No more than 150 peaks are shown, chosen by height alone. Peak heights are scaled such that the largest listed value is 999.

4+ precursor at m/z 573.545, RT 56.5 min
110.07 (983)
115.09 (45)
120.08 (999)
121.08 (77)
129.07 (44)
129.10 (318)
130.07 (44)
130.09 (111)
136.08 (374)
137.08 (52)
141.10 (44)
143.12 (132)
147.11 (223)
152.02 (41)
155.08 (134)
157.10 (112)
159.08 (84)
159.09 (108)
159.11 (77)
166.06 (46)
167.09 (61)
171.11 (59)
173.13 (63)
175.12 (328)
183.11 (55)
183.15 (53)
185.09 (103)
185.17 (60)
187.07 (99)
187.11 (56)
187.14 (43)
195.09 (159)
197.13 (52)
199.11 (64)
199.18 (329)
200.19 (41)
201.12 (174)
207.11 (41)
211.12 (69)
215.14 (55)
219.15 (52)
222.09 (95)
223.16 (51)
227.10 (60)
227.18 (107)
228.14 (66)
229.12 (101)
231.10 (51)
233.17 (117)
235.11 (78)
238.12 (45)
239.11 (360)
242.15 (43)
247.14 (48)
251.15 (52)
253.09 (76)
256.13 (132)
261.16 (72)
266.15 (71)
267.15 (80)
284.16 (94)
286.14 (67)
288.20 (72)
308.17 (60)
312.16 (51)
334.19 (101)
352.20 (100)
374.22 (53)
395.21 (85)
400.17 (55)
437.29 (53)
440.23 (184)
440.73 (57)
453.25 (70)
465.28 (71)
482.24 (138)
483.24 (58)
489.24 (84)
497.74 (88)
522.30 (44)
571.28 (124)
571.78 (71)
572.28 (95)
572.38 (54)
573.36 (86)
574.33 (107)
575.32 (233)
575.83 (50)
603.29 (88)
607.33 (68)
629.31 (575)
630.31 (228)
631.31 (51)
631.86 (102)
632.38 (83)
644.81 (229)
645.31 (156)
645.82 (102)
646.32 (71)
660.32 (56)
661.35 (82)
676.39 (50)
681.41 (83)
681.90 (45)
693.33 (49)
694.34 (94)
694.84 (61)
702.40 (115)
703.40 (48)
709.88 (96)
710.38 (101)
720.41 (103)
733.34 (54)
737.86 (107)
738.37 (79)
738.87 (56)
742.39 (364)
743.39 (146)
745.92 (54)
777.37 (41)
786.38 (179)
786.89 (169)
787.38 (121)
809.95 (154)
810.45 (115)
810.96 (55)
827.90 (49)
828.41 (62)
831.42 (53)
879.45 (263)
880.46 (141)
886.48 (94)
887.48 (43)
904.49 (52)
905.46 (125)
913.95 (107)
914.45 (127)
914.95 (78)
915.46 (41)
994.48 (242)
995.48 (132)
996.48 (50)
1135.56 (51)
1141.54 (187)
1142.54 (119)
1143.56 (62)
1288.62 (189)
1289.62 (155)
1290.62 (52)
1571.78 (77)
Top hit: ILTHPGTPSVFFDHIFSGYR
How sure: very high
Modifications: none
Elemental formula: C109H155N27O28
Explained intensity: 67%
Backbone bonds with an ion: 14 of 19
Neutral mass: 2290.151 Da
Annotation:
imm. F	120.08
imm. H	110.07
y5	629.31
imm. Y	136.08
y6	742.39
internal-TH	239.11
a2	199.18
y1	175.12
y7	879.45
y8	994.48
y10²⁺	644.81
y5 13C	630.31
y10	1288.62
y9	1141.54
y7²⁺	440.23
y13²⁺	786.38
y13²⁺ 13C	786.89
y10²⁺ 13C	645.31
y10 13C	1289.62
y7 13C	880.46
y4	482.24
internal-PG	155.08
internal-PGT	256.13
y8 13C	995.48
y16²⁺ 13C	914.45
b16²⁺	905.46
y9²⁺	571.28
y9 13C	1142.54
internal-IF-CO	233.17
b7-H2O	702.40
internal-PS-CO	157.10
b2	227.18
y12²⁺	737.86
y16²⁺	913.95
internal-PS	185.09
b7	720.41
internal-LTH-H2O	334.19
internal-LTH	352.20
internal-PSV	284.16
b9-H2O	886.48
y11²⁺	694.34
y8²⁺	497.74
y3	395.21
internal-GT	159.08
y16²⁺ 13C2	914.95
y13	1571.78
imm. F 13C	121.08
internal-SV-CO	159.11
internal-DH	253.09
internal-IF	261.16
b4	465.28
y9²⁺ 13C	571.78
internal-TH-CO	211.12
internal-TPS	286.14
internal-TP	199.11
y14-NH3²⁺	828.41
y11²⁺ 13C	694.84
internal-TP-CO	171.11
y4 13C	483.24
y7²⁺ 13C	440.73
internal-SV	187.11
internal-FDH	400.17
internal-LT	215.14
a4	437.29
y10 13C2	1290.62
internal-LT-H2O	197.13
internal-VF-CO	219.15
imm. Y 13C	137.08
internal-HI	251.15
b9	904.49
y5 13C2	631.31
internal-HI-CO	223.16
y8 13C2	996.48
y14-H2O²⁺	827.90
internal-PSVFFD	693.33
b7-H2O 13C	703.40
internal-VF	247.14
internal-PGT-H2O	238.12
b9-H2O 13C	887.48
internal-LT-CO	187.14
y16²⁺ 13C3	915.46
y13-H2O²⁺	777.37
a2 13C	200.19

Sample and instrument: Protease for the digest: trypsin. Fragmentation was done with HCD.